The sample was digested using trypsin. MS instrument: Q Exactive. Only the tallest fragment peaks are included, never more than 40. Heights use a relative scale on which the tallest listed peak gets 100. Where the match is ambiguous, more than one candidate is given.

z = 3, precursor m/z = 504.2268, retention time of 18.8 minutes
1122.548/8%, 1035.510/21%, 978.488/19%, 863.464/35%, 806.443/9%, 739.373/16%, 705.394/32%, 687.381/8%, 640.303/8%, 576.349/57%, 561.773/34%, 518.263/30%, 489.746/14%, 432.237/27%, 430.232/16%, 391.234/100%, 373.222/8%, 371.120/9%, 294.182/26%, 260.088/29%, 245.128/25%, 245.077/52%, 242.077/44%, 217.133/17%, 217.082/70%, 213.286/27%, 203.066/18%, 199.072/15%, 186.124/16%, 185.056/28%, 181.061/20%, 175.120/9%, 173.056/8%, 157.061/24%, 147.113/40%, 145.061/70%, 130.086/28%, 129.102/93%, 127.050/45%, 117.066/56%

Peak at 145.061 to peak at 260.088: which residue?
The gap amounts to 115.027; the matching residue is aspartate (D) at residue mass 115.027.

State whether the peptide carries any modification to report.
None.

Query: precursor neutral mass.
Mass (neutral) 1509.659 Da, computed as (m/z − 1.00728) × 3.

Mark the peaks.
391.234 → y3
129.102 → y1-18
217.082 → int(ES)
145.061 → b2
576.349 → y5
117.066 → a2
245.077 → int(DE)
127.050 → b2-18
242.077 → b3-18
147.113 → y1
863.464 → y8
561.773 → y11^2+
705.394 → y6
518.263 → y10^2+
260.088 → b3
130.086 → y1-17
185.056 → int(SD-18)
432.237 → y8^2+
294.182 → y2
245.128 → int(PF)
1035.510 → y10
978.488 → y9
203.066 → int(SD)
217.133 → int(PF-28)
186.124 → int(GK)
199.072 → int(ES-18)
489.746 → y9^2+
371.120 → b4-18
806.443 → y7
173.056 → int(GD)
687.381 → y6-18
373.222 → y3-18
1122.548 → y11

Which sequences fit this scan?
GSDESGDGTEGKPFK, very strong, 99%